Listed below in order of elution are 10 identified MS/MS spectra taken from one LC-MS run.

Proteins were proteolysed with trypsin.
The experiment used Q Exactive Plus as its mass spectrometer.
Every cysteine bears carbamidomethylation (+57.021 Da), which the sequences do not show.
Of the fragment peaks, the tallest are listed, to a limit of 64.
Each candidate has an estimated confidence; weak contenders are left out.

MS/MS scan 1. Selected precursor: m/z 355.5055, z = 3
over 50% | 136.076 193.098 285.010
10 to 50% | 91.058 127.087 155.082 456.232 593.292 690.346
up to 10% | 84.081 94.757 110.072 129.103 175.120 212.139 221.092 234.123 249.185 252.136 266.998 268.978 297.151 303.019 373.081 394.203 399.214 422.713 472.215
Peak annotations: 110.072: imm. H, 127.087: int(GP-CO), 136.076: imm. Y, 155.082: int(GP), 175.120: y1, 193.098: a2, 221.092: b2, 252.136: int(GPP), 297.151: y5^2, 394.203: y7^2, 399.214: y3, 422.713: y8^2, 456.232: y4, 472.215: b5, 593.292: y5, 690.346: y6
Ranked matches: {"GYGPPHGHSR": 0.99}
Calculated monoisotopic mass: 1063.4948 Da | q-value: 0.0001

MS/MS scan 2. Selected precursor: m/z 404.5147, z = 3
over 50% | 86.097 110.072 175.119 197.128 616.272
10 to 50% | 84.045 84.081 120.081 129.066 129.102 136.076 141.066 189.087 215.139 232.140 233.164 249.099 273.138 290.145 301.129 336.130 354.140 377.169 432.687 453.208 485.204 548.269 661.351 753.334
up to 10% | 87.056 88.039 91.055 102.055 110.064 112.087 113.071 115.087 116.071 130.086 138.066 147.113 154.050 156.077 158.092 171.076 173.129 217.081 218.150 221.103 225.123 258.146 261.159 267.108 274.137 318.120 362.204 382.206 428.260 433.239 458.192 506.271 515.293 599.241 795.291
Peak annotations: 84.045: imm. E-H2O, 86.097: imm. L/I, 88.039: imm. D, 102.055: a1, 110.072: imm. H, 112.087: imm. R-NH3, 136.076: imm. Y, 158.092: y1-NH3, 175.119: y1, 189.087: int(SE-CO), 215.139: a2, 217.081: int(SE), 225.123: b2-H2O, 249.099: int(EH-H2O), 267.108: int(EH), 290.145: y2, 301.129: int(HY), 336.130: int(SEH-H2O), 354.140: int(SEH), 377.169: y5^2, 432.687: y6-H2O^2, 453.208: y3, 485.204: y7^2, 599.241: y4-NH3, 616.272: y4, 753.334: y5
Ranked matches: {"ELSEHYYDR": 0.99}
Calculated monoisotopic mass: 1210.5255 Da | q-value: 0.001 | Source protein: Merozoite surface protein 1 (PBANKA_0831000, A0A509ALB2)

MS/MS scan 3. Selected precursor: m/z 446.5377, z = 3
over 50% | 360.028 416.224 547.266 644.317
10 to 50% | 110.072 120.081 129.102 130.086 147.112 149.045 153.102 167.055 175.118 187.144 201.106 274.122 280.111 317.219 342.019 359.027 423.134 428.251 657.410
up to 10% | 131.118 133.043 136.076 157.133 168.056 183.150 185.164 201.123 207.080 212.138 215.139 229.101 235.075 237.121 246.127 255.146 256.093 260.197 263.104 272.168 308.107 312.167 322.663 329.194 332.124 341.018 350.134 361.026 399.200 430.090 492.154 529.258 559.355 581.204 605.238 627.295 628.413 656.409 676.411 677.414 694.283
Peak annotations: 120.081: imm. F, 133.043: imm. C(cam), 175.118: y1, 246.127: a2, 255.146: y2-NH3, 272.168: y2, 274.122: b2, 312.167: y3-NH3, 322.663: y6^2, 329.194: y3, 332.124: int(FDS-H2O), 350.134: int(FDS), 399.200: y4-NH3, 416.224: y4, 423.134: int(CFD), 529.258: y5-H2O, 547.266: y5, 605.238: b5-H2O, 627.295: y6-NH3, 644.317: y6, 694.283: b6
Ranked matches: {"ICFDSAPMSGPR": 0.99}
Calculated monoisotopic mass: 1336.5904 Da | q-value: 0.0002

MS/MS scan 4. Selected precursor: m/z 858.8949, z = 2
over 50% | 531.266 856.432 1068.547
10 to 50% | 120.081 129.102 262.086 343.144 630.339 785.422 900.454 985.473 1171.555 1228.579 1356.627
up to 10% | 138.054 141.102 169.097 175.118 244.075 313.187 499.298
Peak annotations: 175.118: y1, 244.075: b2-H2O, 262.086: b2, 343.144: b3-H2O, 531.266: y4, 630.339: y5, 856.432: y7, 985.473: y8, 1171.555: y9, 1228.579: y10, 1356.627: y11
Ranked matches: {"CTVQGWEPEVPCVR": 0.99}
Calculated monoisotopic mass: 1715.7760 Da | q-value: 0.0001

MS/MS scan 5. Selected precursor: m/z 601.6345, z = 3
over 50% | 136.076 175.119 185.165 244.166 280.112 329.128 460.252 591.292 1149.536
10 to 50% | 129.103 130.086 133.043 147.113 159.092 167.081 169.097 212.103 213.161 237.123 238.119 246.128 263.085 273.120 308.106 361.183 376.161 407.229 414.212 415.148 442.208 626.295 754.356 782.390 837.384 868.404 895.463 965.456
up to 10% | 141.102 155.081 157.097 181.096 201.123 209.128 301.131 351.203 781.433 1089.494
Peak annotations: 133.043: imm. C(cam), 136.076: imm. Y, 141.102: int(PA-CO), 169.097: int(PA), 175.119: y1, 181.096: y3^2, 185.165: a2, 212.103: int(PN), 213.161: b2, 273.120: y2-NH3, 329.128: int(PAC), 361.183: y3, 460.252: y4, 591.292: y5, 626.295: int(PACLPS), 754.356: y6, 868.404: y7, 965.456: y8, 1149.536: y10
Ranked matches: {"VIPACLPSPNYMVADR": 0.99}
Calculated monoisotopic mass: 1801.8855 Da | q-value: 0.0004

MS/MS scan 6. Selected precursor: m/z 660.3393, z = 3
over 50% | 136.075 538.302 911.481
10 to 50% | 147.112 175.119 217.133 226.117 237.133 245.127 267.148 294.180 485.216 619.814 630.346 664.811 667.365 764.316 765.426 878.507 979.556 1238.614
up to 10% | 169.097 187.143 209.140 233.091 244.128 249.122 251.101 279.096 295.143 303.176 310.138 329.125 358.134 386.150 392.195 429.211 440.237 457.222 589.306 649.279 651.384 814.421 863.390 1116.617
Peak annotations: 136.075: imm. Y, 147.112: y1, 209.140: int(VH-CO), 217.133: int(PF-CO), 237.133: int(VH), 244.128: int(DK), 245.127: int(PF), 251.101: a2, 267.148: int(FF-CO), 279.096: b2, 294.180: y2, 295.143: int(FF), 358.134: int(NQD), 392.195: int(PFF), 538.302: y4, 651.384: y5, 664.811: b11^2, 764.316: b6, 765.426: y6, 863.390: b7, 878.507: y7, 979.556: y8, 1116.617: y9
Ranked matches: {"YDKNQDVHTINLPFFK": 0.99}
Calculated monoisotopic mass: 1977.9949 Da | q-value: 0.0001

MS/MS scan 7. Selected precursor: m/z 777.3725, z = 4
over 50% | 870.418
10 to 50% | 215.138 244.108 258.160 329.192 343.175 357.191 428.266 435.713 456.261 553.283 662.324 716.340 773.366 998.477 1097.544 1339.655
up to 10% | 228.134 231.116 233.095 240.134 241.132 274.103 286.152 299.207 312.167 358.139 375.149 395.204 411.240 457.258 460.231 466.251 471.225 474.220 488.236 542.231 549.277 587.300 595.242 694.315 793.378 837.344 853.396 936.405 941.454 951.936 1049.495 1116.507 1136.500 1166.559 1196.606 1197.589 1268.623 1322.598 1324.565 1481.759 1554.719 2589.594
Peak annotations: 228.134: int(LN), 231.116: int(VM), 233.095: int(MT), 244.108: int(GW), 258.160: int(WV-CO), 274.103: int(SAD), 286.152: int(WV), 312.167: y3-NH3, 329.192: y3, 343.175: int(GWV), 357.191: b3, 375.149: int(TSAD), 428.266: a4, 435.713: y8^2, 456.261: b4, 466.251: y4, 542.231: int(PGYSH), 549.277: y11^2, 553.283: y5, 587.300: b5, 716.340: y6, 773.366: y7, 853.396: y8-NH3, 870.418: y8, 941.454: y9, 998.477: y10, 1097.544: y11, 1166.559: y23^2, 1196.606: y12
Ranked matches: {"LGWVMTSADLNQDGHGDLVVGAPGYSHPGR": 0.99}
Calculated monoisotopic mass: 3105.4727 Da | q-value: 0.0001

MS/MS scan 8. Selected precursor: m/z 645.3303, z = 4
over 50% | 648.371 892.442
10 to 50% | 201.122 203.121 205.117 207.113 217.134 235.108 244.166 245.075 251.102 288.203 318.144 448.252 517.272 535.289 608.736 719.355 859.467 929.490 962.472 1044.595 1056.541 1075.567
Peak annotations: 201.122: int(SL), 207.113: int(SF-CO), 235.108: int(SF), 245.075: int(ED), 448.252: b4, 517.272: b5-H2O, 535.289: b5, 648.371: b6, 719.355: y6, 892.442: b8, 962.472: y8, 1075.567: y9
Ranked matches: {"KGYVSLEDYTSFLIDKESENIK": 0.90}
Calculated monoisotopic mass: 2577.2850 Da | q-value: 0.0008

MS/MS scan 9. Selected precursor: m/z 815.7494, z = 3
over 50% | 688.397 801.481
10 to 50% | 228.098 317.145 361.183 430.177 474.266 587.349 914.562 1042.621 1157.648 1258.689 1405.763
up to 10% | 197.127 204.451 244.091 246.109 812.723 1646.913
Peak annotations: 228.098: b3-H2O, 244.091: int(DQ), 246.109: b3, 317.145: b4, 361.183: y3, 430.177: b5-H2O, 474.266: y4, 587.349: y5, 688.397: y6, 801.481: y7, 914.562: y8, 1042.621: y9, 1157.648: y10, 1258.689: y11, 1405.763: y12, 1646.913: y15
Ranked matches: {"SSAAMSTYAGIFTDQLLTLLRGE": 0.99}
Calculated monoisotopic mass: 2444.2257 Da | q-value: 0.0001

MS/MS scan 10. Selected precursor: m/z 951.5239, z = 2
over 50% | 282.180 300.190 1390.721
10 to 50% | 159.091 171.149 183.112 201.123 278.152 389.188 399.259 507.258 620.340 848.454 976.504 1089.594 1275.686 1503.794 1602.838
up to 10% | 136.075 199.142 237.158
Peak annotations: 159.091: imm. W, 171.149: int(VV-CO), 183.112: b2-H2O, 199.142: int(VV), 201.123: b2, 278.152: y2, 282.180: b3-H2O, 300.190: b3, 389.188: y3-NH3, 399.259: b4, 507.258: y4, 620.340: y5, 848.454: y7, 976.504: y8, 1089.594: y9, 1275.686: y10, 1503.794: y12, 1602.838: y13
Ranked matches: {"VTVVIDWLQDILTQMK": 0.99}
Calculated monoisotopic mass: 1901.0332 Da | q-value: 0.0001